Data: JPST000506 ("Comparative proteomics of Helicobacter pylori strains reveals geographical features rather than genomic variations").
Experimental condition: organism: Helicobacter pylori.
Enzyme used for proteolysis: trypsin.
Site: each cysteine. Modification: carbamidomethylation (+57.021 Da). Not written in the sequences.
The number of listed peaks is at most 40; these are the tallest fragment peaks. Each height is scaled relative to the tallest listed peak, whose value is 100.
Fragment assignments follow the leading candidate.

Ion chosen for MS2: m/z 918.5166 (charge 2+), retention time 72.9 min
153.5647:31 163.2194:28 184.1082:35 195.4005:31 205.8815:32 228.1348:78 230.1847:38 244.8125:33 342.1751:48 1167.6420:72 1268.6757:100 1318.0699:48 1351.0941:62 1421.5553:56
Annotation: [(1167.64, "y10"), (1268.68, "y11"), (228.13, "b2"), (342.18, "b3")]
Hits:
1. LNNLLTSYSTLNTLIR, 90%
Modifications: none
Formula: C81H138N22O26
Error: +1.8 ppm
Intensity explained: 43%
Observed mass: 1835.019 Da
Stretches of unproven order: L1-N2, S7-R16